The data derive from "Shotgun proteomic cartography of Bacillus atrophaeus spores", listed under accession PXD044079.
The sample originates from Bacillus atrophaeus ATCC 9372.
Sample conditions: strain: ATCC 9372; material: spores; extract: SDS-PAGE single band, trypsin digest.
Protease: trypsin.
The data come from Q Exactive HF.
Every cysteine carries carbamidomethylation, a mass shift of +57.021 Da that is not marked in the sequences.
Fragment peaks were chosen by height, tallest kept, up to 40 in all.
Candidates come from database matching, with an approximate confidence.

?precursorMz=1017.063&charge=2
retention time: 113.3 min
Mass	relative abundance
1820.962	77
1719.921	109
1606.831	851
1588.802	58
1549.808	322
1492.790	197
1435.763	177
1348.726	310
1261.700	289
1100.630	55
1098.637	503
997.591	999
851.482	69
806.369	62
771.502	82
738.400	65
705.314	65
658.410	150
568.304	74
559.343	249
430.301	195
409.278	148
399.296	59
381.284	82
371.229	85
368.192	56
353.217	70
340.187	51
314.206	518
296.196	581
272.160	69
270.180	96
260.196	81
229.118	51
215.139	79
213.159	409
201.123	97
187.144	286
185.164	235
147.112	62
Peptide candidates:
* IVTIGGGSSYTPELVEGLIK | near certain
PTMs: none | Molecular formula: C92H153N21O30 | Bonds covered: 16 of 19 | From protein: 6-phospho-beta-glucosidase (BATR1942_17235, A0ABM5M2X5) | Protein's organism: Bacillus atrophaeus
Fragment assignments: y9 (997.591) | y16 (1606.831) | b3-H2O (296.196) | b3 (314.206) | y10 (1098.637) | b2 (213.159) | y15 (1549.808) | y12 (1348.726) | y11 (1261.700) | internal-TI-CO (187.144) | y5 (559.343) | a2 (185.164) | y14 (1492.790) | y4 (430.301) | y13 (1435.763) | y6 (658.410) | b4-H2O (409.278) | y17 (1719.921) | internal-VT (201.123) | internal-VTIG (371.229) | y7 (771.502) | y2 (260.196) | internal-TI (215.139) | y18 (1820.962) | internal-TIG (272.160) | y1 (147.112) | internal-VE (229.118) | internal-PEL (340.187)